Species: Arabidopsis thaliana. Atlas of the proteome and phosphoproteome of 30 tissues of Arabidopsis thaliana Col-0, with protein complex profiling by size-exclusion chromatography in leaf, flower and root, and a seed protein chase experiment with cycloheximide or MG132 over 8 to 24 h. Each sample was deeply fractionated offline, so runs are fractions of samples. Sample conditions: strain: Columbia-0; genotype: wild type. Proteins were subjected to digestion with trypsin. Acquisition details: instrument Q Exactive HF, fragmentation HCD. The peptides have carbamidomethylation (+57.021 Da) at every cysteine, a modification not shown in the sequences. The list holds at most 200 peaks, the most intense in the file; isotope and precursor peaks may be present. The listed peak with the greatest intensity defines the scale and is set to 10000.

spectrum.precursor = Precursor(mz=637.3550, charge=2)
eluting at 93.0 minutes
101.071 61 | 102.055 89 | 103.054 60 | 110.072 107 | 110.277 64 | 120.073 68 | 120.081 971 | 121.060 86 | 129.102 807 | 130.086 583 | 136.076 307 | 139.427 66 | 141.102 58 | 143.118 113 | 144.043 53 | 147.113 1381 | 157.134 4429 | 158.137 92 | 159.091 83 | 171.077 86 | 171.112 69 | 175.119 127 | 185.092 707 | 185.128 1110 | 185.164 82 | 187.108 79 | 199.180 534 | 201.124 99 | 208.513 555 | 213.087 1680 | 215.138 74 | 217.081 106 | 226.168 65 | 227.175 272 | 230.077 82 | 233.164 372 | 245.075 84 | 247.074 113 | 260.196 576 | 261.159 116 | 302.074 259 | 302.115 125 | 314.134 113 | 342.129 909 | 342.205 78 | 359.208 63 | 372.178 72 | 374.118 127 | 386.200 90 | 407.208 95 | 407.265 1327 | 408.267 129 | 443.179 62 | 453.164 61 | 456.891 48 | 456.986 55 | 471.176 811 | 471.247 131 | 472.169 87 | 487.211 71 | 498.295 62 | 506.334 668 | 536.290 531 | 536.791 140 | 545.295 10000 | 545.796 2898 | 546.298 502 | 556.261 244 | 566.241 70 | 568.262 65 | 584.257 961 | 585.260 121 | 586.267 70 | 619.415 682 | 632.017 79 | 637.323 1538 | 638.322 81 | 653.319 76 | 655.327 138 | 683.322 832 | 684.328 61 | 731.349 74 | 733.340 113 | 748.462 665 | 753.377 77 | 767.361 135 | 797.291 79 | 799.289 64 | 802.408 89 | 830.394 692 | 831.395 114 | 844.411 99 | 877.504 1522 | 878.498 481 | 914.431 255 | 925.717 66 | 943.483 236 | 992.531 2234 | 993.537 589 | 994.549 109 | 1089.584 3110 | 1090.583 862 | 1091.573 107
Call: AIPDEELVFLK
Assignment confidence: 0.99
Lower-ranked matches: none in contention
Monoisotopic mass: 1272.6966 Da
Precursor mass error: -0.9 ppm
Share of listed intensity explained: 82%
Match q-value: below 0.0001
Measured neutral mass: 1272.695 Da
Order not shown by the fragments: A1-I2
What each peak is:
- immonium E, 102.055
- immonium F, 120.081
- y1-H2O, 129.102
- y1-NH3, 130.086
- y1, 147.113
- a2, 157.134
- a2 isotope, 158.137
- int. PD-CO, 185.092
- b2, 185.128
- int. PD, 213.087
- int. DE-CO, 217.081
- int. FL-CO, 233.164
- int. DE, 245.075
- y2, 260.196
- int. FL, 261.159
- int. PDE, 342.129
- int. ELV, 342.205
- int. EEL, 372.178
- int. DEE, 374.118
- y3, 407.265
- y3 isotope, 408.267
- int. PDEE, 471.176
- int. EELV, 471.247
- y4, 506.334
- y9-H2O 2+, 536.290
- y9-H2O 2+ isotope, 536.791
- y9 2+, 545.295
- y9 2+ isotope, 545.796
- y9 2+ 2nd isotope, 546.298
- int. PDEEL, 584.257
- int. PDEEL isotope, 585.260
- int. PDEEL 2nd isotope, 586.267
- y5, 619.415
- int. PDEELV, 683.322
- int. PDEELV isotope, 684.328
- y6, 748.462
- y7, 877.504
- y8, 992.531
- y8 isotope, 993.537
- y9, 1089.584
- y9 isotope, 1090.583